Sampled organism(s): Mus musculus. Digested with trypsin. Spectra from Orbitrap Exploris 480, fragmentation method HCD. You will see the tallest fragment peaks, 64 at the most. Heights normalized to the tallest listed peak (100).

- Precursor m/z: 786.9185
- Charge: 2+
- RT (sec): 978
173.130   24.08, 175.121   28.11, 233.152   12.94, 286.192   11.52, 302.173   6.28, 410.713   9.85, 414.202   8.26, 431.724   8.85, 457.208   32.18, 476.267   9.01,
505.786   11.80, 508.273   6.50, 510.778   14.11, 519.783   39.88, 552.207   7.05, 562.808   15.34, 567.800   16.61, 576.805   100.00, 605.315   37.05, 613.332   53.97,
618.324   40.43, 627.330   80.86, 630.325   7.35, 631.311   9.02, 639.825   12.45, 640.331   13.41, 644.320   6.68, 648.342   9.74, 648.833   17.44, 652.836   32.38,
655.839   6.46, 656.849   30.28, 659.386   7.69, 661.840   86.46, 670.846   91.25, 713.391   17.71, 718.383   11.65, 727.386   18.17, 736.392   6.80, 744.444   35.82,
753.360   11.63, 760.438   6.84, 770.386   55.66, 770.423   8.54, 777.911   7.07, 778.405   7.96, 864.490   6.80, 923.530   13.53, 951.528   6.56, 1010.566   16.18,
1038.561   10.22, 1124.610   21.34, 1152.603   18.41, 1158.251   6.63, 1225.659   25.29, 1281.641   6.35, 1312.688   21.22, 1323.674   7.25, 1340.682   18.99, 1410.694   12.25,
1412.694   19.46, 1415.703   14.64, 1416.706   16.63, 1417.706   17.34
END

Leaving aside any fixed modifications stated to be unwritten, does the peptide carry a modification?
Yes, the peptide is modified: a TMTpro tag on the N-terminus.

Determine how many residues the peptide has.
The peptide has 13 residues.

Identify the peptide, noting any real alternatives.
(tmtpro)-RGSATSSSNTSLT, 0.99

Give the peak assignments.
y2 = 233.15 | y3-H2O = 302.17 | b7++ = 476.27 | b8-H2O++ = 510.78 | b8++ = 519.78 | b9-H2O++ = 567.80 | b9++ = 576.81 | b10-H2O++ = 618.32 | b10++ = 627.33 | b4-NH3 = 659.39 | b11-H2O++ = 661.84 | b11++ = 670.85 | b12-H2O++ = 718.38 | b12++ = 727.39 | b5-NH3 = 760.44 | prec-H2O++ = 777.91 | prec-NH3++ = 778.41 | b6 = 864.49 | a7 = 923.53 | b7 = 951.53 | a8 = 1010.57 | b8 = 1038.56 | a9 = 1124.61 | b9 = 1152.60 | a11 = 1312.69 | b11 = 1340.68

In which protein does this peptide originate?
Fibronectin type III and SPRY domain-containing protein 1 (Fsd1, Q7TPM6), residues 484 to 496.

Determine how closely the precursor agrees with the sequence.
By calculation the m/z is 786.9111, which means an error of +9.5 ppm.

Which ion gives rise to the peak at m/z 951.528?
For m/z 951.528, the assignment is b7: the first 7 residues (RGSATSS), charge 1+.